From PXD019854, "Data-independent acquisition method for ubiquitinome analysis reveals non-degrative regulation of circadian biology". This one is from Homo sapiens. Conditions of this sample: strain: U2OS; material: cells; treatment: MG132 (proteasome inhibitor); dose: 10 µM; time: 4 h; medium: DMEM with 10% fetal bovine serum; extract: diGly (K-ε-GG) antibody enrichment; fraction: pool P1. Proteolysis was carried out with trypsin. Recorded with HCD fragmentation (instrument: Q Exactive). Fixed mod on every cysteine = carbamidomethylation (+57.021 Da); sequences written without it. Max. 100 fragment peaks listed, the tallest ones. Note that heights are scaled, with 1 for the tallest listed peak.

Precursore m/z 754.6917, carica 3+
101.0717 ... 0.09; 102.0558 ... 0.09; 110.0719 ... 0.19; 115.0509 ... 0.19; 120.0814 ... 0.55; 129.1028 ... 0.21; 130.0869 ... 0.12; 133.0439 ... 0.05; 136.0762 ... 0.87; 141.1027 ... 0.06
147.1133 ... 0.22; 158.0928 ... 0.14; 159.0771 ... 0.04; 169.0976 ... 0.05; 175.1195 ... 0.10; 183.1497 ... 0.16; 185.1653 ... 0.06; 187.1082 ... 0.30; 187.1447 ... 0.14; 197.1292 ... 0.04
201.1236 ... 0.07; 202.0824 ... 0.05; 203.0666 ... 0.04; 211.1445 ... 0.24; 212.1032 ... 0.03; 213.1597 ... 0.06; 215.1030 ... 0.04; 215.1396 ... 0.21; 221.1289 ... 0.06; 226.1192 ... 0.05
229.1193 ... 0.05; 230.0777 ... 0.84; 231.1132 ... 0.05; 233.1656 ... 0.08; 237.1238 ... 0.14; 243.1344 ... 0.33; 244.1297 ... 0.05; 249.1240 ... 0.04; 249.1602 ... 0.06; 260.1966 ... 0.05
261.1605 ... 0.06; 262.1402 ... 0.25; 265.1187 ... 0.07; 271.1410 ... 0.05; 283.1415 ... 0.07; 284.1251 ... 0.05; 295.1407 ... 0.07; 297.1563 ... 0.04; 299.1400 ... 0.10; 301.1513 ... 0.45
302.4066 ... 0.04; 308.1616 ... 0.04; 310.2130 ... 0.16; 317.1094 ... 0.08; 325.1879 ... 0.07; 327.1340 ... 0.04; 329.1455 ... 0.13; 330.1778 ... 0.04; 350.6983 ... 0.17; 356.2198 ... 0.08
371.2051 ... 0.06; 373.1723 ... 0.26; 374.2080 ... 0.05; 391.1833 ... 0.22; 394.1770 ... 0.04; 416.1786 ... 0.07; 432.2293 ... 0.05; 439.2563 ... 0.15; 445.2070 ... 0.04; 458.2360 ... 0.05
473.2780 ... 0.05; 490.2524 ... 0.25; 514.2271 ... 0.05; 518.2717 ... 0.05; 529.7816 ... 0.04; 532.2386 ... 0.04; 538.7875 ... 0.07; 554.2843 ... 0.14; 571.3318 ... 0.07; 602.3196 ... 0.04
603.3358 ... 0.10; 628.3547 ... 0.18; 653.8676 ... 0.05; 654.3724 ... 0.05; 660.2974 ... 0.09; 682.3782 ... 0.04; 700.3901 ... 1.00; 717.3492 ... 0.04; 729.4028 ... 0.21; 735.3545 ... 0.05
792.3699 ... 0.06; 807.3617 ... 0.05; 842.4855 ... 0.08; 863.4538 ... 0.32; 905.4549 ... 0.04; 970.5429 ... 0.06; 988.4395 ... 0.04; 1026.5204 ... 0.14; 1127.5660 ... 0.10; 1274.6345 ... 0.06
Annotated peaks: 700.3901 = y6 | 136.0762 = Y immonium | 230.0777 = b3 | 120.0814 = F immonium | 301.1513 = a4 | 863.4538 = y7 | 187.1082 = int VS | 373.1723 = y3-H2O | 262.1402 = y2 | 490.2524 = y4 | 211.1445 = int PL | 391.1833 = y3 | 147.1133 = y1 | 129.1028 = y1-H2O | 115.0509 = b2 | 350.6983 = y6++ | 183.1497 = int PL-CO | 310.2130 = int PLV | 439.2563 = int PLVE | 237.1238 = int TY-CO | 554.2843 = int PLVED | 1026.5204 = y8 | 329.1455 = b4 | 130.0869 = y1-NH3 | 603.3358 = y5 | 299.1400 = int YY-CO | 1127.5660 = y9 | 102.0558 = E immonium | 101.0717 = Q immonium | 265.1187 = int TY | 201.1236 = int VE-CO | 416.1786 = b5 | 371.2051 = int K[GG]Q | 185.1653 = int LV-CO | 221.1289 = int FT-CO | 1274.6345 = y10 | 213.1597 = int LV | 458.2360 = int SK[GG]Q | 229.1193 = int VE | 244.1297 = y2-H2O | 518.2717 = int K[GG]QF | 231.1132 = int FT-H2O | 432.2293 = y7++ | 202.0824 = a3 | 169.0976 = int VS-H2O | 374.2080 = int YPL | 473.2780 = int YPLV | 203.0666 = int SD | 445.2070 = int DSK[GG] | 215.1030 = int DV | 988.4395 = b9 | 327.1340 = int YY | 249.1240 = int FT | 330.1778 = int SK[GG] | 532.2386 = int SDSK[GG] | 682.3782 = y6-H2O
Assignment: GGDVSDSK[GG]QFTYYPLVEDK - confident
Modified residues: a diglycine remnant of ubiquitin on K8; Theoretical neutral mass: 2261.0488 Da; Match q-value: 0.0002; Protein's organism: Homo sapiens